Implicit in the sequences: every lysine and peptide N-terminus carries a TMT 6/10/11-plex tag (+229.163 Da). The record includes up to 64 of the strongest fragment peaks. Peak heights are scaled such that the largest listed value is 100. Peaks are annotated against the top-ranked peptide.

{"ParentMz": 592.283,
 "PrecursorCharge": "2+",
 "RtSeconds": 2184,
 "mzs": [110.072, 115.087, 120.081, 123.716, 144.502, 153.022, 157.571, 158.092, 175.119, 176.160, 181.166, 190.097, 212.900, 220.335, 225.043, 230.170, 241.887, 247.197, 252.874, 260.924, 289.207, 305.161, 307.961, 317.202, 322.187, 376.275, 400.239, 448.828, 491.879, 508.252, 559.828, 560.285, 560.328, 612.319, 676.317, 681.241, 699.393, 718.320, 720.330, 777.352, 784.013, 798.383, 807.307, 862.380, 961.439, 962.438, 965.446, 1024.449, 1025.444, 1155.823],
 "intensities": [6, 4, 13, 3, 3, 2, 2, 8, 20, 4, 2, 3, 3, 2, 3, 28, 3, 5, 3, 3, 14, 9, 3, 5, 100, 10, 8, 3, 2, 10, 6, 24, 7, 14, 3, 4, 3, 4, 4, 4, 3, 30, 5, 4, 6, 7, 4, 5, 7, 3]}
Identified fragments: y1 +R 175.119; y2 +F 322.187; y4 +AD 508.252; y6 +PD 720.330; b1 +S 317.202; b4 +M(+15.99)PD 676.317; b6 +AD 862.380; y1-NH3 158.092; y2-NH3 305.161; b2-CH4SO 400.239; b4-CH4SO 612.319; b6-CH4SO 798.383; a1 289.207; precursor-CH4SO^2 560.285; imm. F 120.081; cleaved tag 230.170
Interpretation: SM(+15.99)PDADFR (99%)
Modifications: oxidation on M2
Theoretical neutral mass: 1182.5542 Da
From protein: Dihydropteridine reductase (QDPR, A0A9L0RIL5)
Location: 174-181
Organism: Equus caballus
Precursor neutral mass: 1182.551 Da

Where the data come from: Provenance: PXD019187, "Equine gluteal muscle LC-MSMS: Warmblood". Material from Equus caballus was analysed. The digestion used trypsin. The instrument in this experiment was Q Exactive HF.